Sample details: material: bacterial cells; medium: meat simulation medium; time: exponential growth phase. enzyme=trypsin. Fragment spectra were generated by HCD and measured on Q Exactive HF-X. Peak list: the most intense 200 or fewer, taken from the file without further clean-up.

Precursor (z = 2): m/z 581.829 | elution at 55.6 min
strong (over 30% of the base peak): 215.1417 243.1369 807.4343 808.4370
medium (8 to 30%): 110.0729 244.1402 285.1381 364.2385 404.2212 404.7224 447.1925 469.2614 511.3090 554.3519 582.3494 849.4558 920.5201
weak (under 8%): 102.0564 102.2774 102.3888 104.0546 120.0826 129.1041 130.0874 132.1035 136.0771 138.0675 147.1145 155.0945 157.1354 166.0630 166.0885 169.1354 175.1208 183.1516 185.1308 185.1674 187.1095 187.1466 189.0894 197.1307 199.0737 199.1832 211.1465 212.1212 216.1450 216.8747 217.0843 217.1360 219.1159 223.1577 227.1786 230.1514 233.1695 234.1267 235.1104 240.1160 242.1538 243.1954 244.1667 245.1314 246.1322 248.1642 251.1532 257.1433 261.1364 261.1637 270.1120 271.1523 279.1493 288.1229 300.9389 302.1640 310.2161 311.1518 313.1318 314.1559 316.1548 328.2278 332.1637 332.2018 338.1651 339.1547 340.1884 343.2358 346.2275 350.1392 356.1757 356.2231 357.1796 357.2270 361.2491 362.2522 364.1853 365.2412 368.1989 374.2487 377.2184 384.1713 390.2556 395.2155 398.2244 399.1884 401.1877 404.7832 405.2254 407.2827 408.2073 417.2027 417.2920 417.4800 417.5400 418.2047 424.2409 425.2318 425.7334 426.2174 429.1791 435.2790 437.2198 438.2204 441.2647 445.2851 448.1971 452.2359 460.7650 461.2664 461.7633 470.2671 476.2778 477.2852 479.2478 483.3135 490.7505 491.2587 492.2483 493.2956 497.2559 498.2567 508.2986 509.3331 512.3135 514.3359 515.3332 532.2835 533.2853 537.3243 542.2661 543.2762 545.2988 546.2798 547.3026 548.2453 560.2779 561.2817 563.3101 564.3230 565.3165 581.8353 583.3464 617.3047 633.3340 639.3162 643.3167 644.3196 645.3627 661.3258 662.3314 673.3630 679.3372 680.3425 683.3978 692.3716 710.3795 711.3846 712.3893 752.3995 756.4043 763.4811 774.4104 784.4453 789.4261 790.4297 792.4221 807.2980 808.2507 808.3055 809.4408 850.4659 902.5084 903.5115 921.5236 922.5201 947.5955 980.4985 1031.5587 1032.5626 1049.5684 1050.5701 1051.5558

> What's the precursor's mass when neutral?
Subtract 1.00728 from the m/z and multiply the result by 2: 1161.643 Da.

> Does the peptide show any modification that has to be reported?
None.

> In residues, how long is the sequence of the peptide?
Its length is 10 residues.

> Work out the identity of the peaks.
- y1+, 147.1145
- y2+, 248.1642
- y3+, 361.2491
- y4+, 476.2778
- y5+, 563.3101
- y6+, 710.3795
- y7+, 807.4343
- y7++, 404.2212
- y8+, 920.5201
- y8++, 460.7650
- y9+, 1049.5684
- b2+, 243.1369
- b3+, 356.2231
- y1-H2O+, 129.1041
- y1-NH3+, 130.0874
- y2-H2O+, 230.1514
- y3-H2O+, 343.2358
- y5-H2O+, 545.2988
- y5-NH3+, 546.2798
- y6-H2O+, 692.3716
- y7-H2O+, 789.4261
- y7-H2O++, 395.2155
- y8-H2O+, 902.5084
- y9-H2O+, 1031.5587
- a2+, 215.1417
- a3+, 328.2278
- int. IP-CO, 183.1516
- int. IP, 211.1465
- int. PF-CO, 217.1360
- int. FS, 235.1104
- int. PF, 245.1314
- int. PFS-H2O, 314.1559
- int. SDL, 316.1548
- int. PFS, 332.1637
- int. EIP, 340.1884
- int. FSD, 350.1392
- int. SDLT, 417.2027
- int. PFSD, 447.1925
- int. PFSDL, 560.2779
- int. PFSDLT, 661.3258
- Imm-E, 102.0564
- Imm-F, 120.0826
- a2+ isotope, 216.1450
- b2+ isotope, 244.1402
- int. PF isotope, 246.1322
- b3+ isotope, 357.2270
- y3+ isotope, 362.2522
- y7++ isotope, 404.7224
- y7++ 2nd isotope, 405.2254
- int. PFSD isotope, 448.1971
- y8++ isotope, 461.2664
- y4+ isotope, 477.2852
- int. PFSDL isotope, 561.2817
- int. PFSDLT isotope, 662.3314
- y6+ isotope, 711.3846
- y6+ 2nd isotope, 712.3893
- y7-H2O+ isotope, 790.4297
- y7+ isotope, 808.4370
- y7+ 2nd isotope, 809.4408
- y8-H2O+ isotope, 903.5115
- y8+ isotope, 921.5236
- y8+ 2nd isotope, 922.5201
- y9-H2O+ isotope, 1032.5626
- y9+ isotope, 1050.5701

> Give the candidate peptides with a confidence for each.
IEIPFSDLTK (high, 99%)

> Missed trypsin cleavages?
No missed cleavages.

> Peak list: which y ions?
y1, y2, y3, y4, y5, y6, y7, y8 and y9.

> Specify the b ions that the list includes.
b2 and b3.